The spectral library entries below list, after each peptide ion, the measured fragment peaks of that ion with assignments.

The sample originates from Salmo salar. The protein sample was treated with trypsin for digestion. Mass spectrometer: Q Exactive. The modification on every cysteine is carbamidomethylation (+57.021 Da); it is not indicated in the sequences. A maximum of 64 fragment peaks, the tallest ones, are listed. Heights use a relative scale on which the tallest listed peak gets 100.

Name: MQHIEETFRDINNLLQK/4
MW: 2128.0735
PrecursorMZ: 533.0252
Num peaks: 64
178.053 15
199.180 15
210.025 50
221.103 29
223.156 33
239.150 25
242.150 38 int. LQ
248.114 21
249.098 73
257.160 48 y2-H2O
258.144 100 y2-NH3
275.170 33 y2
294.119 5
320.147 5 b5 2+
341.218 8 int. NLL
353.217 7
362.182 21
372.174 5 int. IEE
379.154 25 b3-H2O
388.255 90 y3
397.165 95 b3
407.205 6
446.713 4
470.977 4
482.254 6 a4
487.299 8
501.340 18 y4
508.305 7
510.250 21 b4
514.747 27
570.263 17
599.810 17
615.389 16 y5
620.277 9
628.306 25
644.294 44 b10 2+
661.005 13
671.358 18
685.324 26
700.835 21 b11 2+
731.841 17
740.847 45
750.366 17
757.850 46 b12 2+
810.419 19 y13 2+
814.879 33 b13 2+
849.436 8
861.412 8
866.959 17 y14 2+
876.427 17
927.465 17
990.472 19
1005.464 22
1028.494 7
1070.568 5
1102.489 7
1118.533 8
1119.511 30
1205.601 6
1215.574 7
1217.627 7
1232.579 30
1255.595 6
1346.653 5
ID confidence: very high

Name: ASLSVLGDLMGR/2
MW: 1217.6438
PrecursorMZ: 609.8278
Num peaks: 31
159.076 8 b2
173.128 7 int. SL-CO
175.119 8 y1
201.123 10 int. SL
232.140 8 y2
254.149 18 b3-H2O
270.144 10
282.180 10
286.139 12 int. LGD
309.155 10
341.181 25 b4-H2O
369.212 6
395.229 4
412.254 4
422.238 9
440.250 9 b5-H2O
448.276 4
476.263 59 y4
574.267 1 y5-NH3
591.290 11 y5
631.287 3 y6-NH3
648.311 87 y6
727.345 1
744.378 3
761.395 100 y7
829.436 1
860.463 30 y8
929.476 3 y9-H2O
947.495 47 y9
957.479 4
1060.572 5 y10
ID confidence: very high

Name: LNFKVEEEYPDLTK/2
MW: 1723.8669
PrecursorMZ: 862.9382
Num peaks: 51
178.053 14
210.025 42
213.087 30 int. PD
228.134 88 b2
248.160 33 y2
276.170 48 int. FK
299.171 5
326.169 20 int. PDL
361.244 32 y3
373.187 5
375.201 20 b3
409.209 9
427.216 15 int. PDLT
445.277 23
476.267 4 y4
486.267 11 b4-NH3
501.245 4
555.308 12 y5-H2O
558.362 18
573.324 100 y5
584.353 14 b5-H2O
600.334 12
602.367 23 b5
675.846 9 y11 2+
721.429 19
731.397 5 b6
736.385 30 y6
749.880 8
760.351 4
820.417 9
848.414 3 y7-NH3
852.460 4
854.455 5
866.428 4
925.424 3
966.512 20
976.462 5 y8-H2O
989.488 9 b8
994.466 20 y8
1063.505 5
1105.492 11 y9-H2O
1123.512 44 y9
1134.543 5 b9-H2O
1152.561 10 b9
1204.561 3 y10-H2O
1221.662 39
1222.602 55 y10
1350.669 10 y11
1364.614 4 b11
1365.641 4
1497.714 4
ID confidence: very high

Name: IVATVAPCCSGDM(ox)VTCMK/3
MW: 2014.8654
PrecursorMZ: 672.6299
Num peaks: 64
155.081 24
185.165 100 a2
210.025 34
213.159 64 b2
225.098 19
230.096 25
254.149 82
258.090 41
272.159 29 int. VAT
278.152 25 y2
302.117 34
317.218 15
325.185 13
327.112 14
343.197 32 int. ATVA
367.233 29 b4-H2O
373.208 71
385.243 16 b4
401.183 17
418.120 17 int. PCC
424.255 14
438.182 46 y3
442.265 14
466.301 17 b5-H2O
482.236 5
484.314 12 b5
502.335 5
537.339 23 b6-H2O
539.231 63 y4
544.282 4
554.266 5
555.348 10 b6
587.340 10
591.299 30
612.300 19
623.297 50
638.301 28 y5
640.826 6
651.806 4
664.794 4
677.199 17 int. PCCSGD
699.268 21 y12-CH4SO 2+
718.372 11
721.336 24 y6-CH4SO
731.269 26 y12 2+
785.335 16 y6
810.401 6
836.365 10 y7-CH4SO
859.445 10
873.385 6
893.385 29 y8-CH4SO
900.350 11 y7
944.475 69
957.381 28 y8
960.465 6
980.413 33 y9-CH4SO
1044.414 27 y9
1084.541 20
1140.449 26 y10-CH4SO
1148.533 12
1204.427 19
1300.482 4 y11-CH4SO
1397.530 21 y12-CH4SO
1461.511 12 y12
ID confidence: very high